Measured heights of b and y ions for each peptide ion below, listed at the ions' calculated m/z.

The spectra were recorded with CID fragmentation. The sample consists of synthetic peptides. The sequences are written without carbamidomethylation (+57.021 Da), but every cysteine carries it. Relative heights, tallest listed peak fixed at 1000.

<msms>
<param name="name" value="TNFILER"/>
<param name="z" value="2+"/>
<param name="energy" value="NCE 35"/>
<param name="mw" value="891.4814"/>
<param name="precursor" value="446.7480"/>
<Mz>175.1190 216.0979 304.1616 339.2027 363.1663 396.2242 417.2456 476.2504 530.3297 589.3344 677.3981 718.3770 791.4410</Mz>
<ab>40 430 120 50 330 20 590 120 460 40 1000 30 20</ab>
<assignment>"y1" "b2" "y2" "y5++" "b3" "y6++" "y3" "b4" "y4" "b5" "y5" "b6" "y6"</assignment>
</msms>

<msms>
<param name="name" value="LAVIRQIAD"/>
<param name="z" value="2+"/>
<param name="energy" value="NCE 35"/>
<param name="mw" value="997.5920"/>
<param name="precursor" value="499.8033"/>
<Mz>185.1284 205.0819 284.1969 318.1660 341.2239 397.2809 407.7427 433.2845 443.2613 446.2245 553.3820 602.3256 681.4406 715.4097 794.5247 814.4781 865.5618 885.5153</Mz>
<ab>190 260 150 20 80 260 320 1000 40 70 90 260 160 380 690 440 110 40</ab>
<assignment>"b2" "y2" "b3" "y3" "b6++" "b4" "y7++" "b8++" "y8++" "y4" "b5" "y5" "b6" "y6" "b7" "y7" "b8" "y8"</assignment>
</msms>

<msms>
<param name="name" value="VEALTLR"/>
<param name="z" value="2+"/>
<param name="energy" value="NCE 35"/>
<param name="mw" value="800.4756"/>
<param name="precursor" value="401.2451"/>
<Mz>175.1190 229.1183 288.2030 300.1554 389.2507 413.2395 502.3347 573.3719 702.4145</Mz>
<ab>40 470 40 120 150 30 140 1000 70</ab>
<assignment>"y1" "b2" "y2" "b3" "y3" "b4" "y4" "y5" "y6"</assignment>
</msms>